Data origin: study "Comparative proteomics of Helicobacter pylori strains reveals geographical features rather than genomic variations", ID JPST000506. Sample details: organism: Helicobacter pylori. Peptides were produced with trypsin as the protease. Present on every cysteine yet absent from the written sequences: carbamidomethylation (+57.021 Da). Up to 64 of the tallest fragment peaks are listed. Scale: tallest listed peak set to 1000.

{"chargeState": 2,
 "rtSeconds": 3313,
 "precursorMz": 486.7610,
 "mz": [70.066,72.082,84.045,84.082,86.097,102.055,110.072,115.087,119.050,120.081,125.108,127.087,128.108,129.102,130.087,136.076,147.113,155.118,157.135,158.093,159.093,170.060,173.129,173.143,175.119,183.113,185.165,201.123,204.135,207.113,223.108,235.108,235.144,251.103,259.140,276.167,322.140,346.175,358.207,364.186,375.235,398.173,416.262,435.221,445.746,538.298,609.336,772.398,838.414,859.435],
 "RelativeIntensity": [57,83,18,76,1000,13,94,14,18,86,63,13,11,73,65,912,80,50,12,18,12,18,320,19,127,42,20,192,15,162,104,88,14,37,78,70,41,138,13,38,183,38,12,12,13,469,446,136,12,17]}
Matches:
  LSYAYVTR | 99%
PTMs: none | Molecular formula: C45H69N11O13 | Precursor mass error: -0.2 ppm | Explained intensity: 84% | Measured neutral mass: 971.507 Da | Order taken from the database: none
Fragment annotation: 72.08 -> imm(V) | 86.10 -> imm(L/I) | 136.08 -> imm(Y) | 158.09 -> y1-NH3 | 173.13 -> a2 | 175.12 -> y1 | 183.11 -> b2-H2O | 201.12 -> b2 | 207.11 -> internal YA-CO | 223.11 -> internal SY-CO | 235.11 -> internal YA | 251.10 -> internal SY | 259.14 -> y2-NH3 | 276.17 -> y2 | 322.14 -> internal SYA | 346.18 -> b3-H2O | 358.21 -> y3-NH3 | 364.19 -> b3 | 375.24 -> y3 | 398.17 -> internal YAY | 435.22 -> b4 | 538.30 -> y4 | 609.34 -> y5 | 772.40 -> y6 | 859.44 -> y7